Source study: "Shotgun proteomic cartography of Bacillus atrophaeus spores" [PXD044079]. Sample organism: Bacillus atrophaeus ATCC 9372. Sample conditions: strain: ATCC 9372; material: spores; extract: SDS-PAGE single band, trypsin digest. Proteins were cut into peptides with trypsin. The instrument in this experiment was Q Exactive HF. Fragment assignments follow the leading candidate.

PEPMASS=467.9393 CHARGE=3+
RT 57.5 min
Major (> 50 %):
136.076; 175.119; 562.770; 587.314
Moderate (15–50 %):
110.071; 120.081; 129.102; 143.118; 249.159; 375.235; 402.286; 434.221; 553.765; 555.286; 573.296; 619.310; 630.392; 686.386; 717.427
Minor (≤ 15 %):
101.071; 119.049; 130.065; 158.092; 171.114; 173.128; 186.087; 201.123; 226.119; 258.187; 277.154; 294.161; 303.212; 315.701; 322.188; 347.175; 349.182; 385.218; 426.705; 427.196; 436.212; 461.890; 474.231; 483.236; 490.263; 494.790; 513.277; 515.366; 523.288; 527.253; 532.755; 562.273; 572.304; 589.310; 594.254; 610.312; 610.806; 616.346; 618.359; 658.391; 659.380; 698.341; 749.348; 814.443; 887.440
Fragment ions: 175.12 y1, 303.21 y2, 402.29 y3, 515.37 y4, 258.19 y4(2+), 630.39 y5, 315.70 y5(2+), 717.43 y6, 494.79 y9(2+), 616.35 y11(2+), 171.11 b2, 572.30 b6, 887.44 b9, 158.09 y1-17, 143.12 a2
Possible sequences: {"GLDKASISDIVKR": "high"}
Precursor mass error: -1.9 ppm; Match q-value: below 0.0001; Species: Bacillus atrophaeus; Measured neutral mass: 1400.796 Da